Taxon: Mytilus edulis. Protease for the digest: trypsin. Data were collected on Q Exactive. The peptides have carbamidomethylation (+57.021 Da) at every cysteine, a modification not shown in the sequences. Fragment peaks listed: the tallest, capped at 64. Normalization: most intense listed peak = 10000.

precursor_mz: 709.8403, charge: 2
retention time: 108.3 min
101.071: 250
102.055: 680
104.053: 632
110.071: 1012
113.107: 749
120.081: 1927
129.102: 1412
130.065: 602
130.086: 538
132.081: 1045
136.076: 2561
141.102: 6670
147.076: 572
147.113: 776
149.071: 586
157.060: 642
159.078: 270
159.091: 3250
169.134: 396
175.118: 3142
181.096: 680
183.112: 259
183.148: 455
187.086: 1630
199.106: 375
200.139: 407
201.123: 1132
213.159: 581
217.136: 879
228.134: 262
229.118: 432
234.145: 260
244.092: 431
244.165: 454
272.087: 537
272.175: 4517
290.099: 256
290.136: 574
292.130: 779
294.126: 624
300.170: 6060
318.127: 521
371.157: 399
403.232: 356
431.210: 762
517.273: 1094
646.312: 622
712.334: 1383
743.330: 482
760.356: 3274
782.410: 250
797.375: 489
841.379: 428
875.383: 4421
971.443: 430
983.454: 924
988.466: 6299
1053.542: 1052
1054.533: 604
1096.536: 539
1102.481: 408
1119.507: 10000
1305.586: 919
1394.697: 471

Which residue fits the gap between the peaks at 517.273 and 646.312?
The observed gap, 129.039, agrees with the residue mass of glutamate (E), 129.043.

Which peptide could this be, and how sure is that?
IWMLDNENLDR (99%)

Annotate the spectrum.
y1: 175.12
y3: 403.23
y4: 517.27
y5: 646.31
y6: 760.36
y7: 875.38
y8: 988.47
y9: 1119.51
y10: 1305.59
b2: 300.17
b3: 431.21
y6-NH3: 743.33
y8-NH3: 971.44
y9-NH3: 1102.48
a2: 272.18
int. NL-CO: 200.14
int. LD-CO: 201.12
int. NL: 228.13
int. LD: 229.12
int. NE: 244.09
int. WM: 318.13
imm(E): 102.06
imm(M): 104.05
imm(W): 159.09

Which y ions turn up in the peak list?
y1, y3, y4, y5, y6, y7, y8, y9 and y10.

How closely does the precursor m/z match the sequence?
Expected m/z 709.8403; deviation 0.0 ppm.

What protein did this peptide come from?
SLC3A1 (MEDL_48134, A0A8S3TWK2), residues 458 to 468 (shared; other genes: 1).

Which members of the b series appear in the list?
b2 and b3.